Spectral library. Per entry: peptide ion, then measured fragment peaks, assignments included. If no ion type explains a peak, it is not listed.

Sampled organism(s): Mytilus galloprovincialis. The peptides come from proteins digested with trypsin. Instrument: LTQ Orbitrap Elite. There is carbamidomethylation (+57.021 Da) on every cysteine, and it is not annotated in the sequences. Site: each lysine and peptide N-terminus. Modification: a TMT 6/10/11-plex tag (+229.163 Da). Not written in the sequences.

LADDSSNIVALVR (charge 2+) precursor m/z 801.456
158.092:10 (y1-NH3)
175.119:29 (y1)
228.134:3 (NI internal)
230.170:79 (intact tag)
257.162:7 (y2-NH3)
274.188:4 (y2)
315.259:16 (a1)
318.092:4 (DDS internal)
343.254:18 (b1)
414.293:6 (b2)
458.310:7 (y4)
529.318:20 (b3)
557.376:12 (y5)
644.345:25 (b4)
670.462:7 (y6)
731.375:20 (b5)
784.502:7 (y7)
790.414:5 (a6)
818.411:23 (b6)
904.457:6 (a7)
914.447:8 (b7-H2O)
932.450:100 (b7)
958.567:68 (y9)
1017.542:16 (a8)
1045.532:37 (b8)
1073.593:58 (y10)
1144.603:18 (b9)
1188.621:24 (y11)
1215.640:23 (b10)
1259.658:63 (y12)
Posterior probability: 99%

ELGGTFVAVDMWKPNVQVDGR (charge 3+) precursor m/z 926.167
120.080:21 (Imm-F)
158.092:5 (y1-NH3)
175.119:6 (y1)
212.102:5 (PN internal)
230.170:91 (intact tag)
232.140:54 (y2)
311.171:4 (PNV internal)
330.140:4 (y3-NH3)
331.217:10 (a1)
359.212:28 (b1)
439.229:5 (PNVQ internal)
472.294:15 (b2)
529.317:10 (b3)
557.271:6 (y5-NH3)
574.291:7 (y5)
586.339:11 (b4)
659.389:6 (a5)
687.388:30 (b5)
806.456:10 (a6)
834.453:67 (b6)
884.458:100 (y8)
905.526:6 (a7)
933.524:37 (b7)
1004.558:34 (b8)
1218.656:49 (b10)
1241.705:16 (y9)
1349.692:16 (b11)
1427.784:18 (y10)
1558.825:9 (y11)
1559.818:11 (y11 13C)
1673.840:24 (y12)
1843.950:30 (y14)
Posterior probability: 99%

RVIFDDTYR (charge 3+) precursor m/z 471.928
112.087:21 (Imm-R-NH3)
120.081:100 (Imm-F)
136.076:88 (Imm-Y)
158.092:23 (y1-NH3)
175.119:77 (y1)
230.170:55 (intact tag)
321.156:25 (y2-NH3)
338.182:18 (y2)
439.230:73 (y3)
468.313:88 (b2-NH3)
488.277:10 (b6^2)
554.257:59 (y4)
581.397:61 (b3-NH3)
652.260:11 (y5-NH3)
669.284:91 (y5)
816.353:93 (y6)
929.432:20 (y7)
975.546:19 (b6)
1028.497:18 (y8)
Posterior probability: 99%